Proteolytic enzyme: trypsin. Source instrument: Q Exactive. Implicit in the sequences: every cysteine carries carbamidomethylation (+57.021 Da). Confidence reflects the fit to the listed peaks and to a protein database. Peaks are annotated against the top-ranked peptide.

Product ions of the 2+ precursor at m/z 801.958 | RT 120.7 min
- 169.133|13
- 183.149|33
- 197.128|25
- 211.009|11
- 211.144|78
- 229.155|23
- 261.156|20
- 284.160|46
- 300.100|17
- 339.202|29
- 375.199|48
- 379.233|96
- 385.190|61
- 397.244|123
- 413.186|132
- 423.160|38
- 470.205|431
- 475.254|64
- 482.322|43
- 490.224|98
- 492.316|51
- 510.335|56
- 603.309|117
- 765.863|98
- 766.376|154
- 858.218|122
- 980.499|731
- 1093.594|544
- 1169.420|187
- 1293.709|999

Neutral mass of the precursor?
That works out to 1601.901 Da: (m/z − 1.00728) × 2.

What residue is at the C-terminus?
Lysine (K)

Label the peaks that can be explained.
y2 at 261.156 | y3 at 375.199 | y4 at 490.224 | y5 at 603.309 | y6 at 766.376 | y8 at 980.499 | y9 at 1093.594 | y11 at 1293.709 | b2 at 211.144 | b4 at 397.244 | b5 at 510.335 | b4-H2O at 379.233 | b5-H2O at 492.316 | a2 at 183.149 | internal-PV-CO at 169.133 | internal-PV at 197.128 | internal-PVS at 284.160

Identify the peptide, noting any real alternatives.
LPVSLLTLYLDNNK - 99%